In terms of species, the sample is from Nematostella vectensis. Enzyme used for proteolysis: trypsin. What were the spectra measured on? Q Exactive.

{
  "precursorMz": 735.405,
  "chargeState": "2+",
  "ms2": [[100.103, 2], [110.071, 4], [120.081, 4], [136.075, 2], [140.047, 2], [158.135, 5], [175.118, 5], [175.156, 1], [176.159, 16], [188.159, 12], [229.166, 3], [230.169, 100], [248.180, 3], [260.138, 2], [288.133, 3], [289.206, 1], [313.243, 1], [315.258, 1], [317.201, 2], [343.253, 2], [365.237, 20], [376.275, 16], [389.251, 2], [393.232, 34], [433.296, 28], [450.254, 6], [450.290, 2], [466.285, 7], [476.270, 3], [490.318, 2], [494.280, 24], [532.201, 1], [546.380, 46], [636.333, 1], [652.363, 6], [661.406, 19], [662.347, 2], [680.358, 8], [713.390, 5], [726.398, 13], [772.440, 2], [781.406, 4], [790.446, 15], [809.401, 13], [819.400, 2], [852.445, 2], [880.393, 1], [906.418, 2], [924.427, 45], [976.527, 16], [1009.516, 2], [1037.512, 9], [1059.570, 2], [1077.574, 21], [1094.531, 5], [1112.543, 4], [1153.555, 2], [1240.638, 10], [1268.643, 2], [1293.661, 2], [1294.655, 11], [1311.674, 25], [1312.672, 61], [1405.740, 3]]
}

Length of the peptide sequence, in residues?
8 residues.

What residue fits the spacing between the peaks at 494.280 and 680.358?
The gap comes to 186.078. The residue that fits is tryptophan (W), residue mass 186.079.

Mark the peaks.
376.275: y1
433.296: y2
546.380: y3
661.406: y4
790.446: y5
976.527: y6
1077.574: y7
393.232: b1
494.280: b2
680.358: b3
809.401: b4
924.427: b5
1037.512: b6
1094.531: b7
772.440: y5-H2O
1059.570: y7-H2O
476.270: b2-H2O
662.347: b3-H2O
906.418: b5-H2O
365.237: a1
466.285: a2
652.363: a3
781.406: a4
1009.516: a6
726.398: precursor-H2O^2
260.138: internal TW-CO
288.133: internal TW
532.201: internal TWED
136.075: immonium Y
230.169: intact tag

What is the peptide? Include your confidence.
[TMT6plex]-YTWEDLGK[TMT6plex] (prob. 0.99)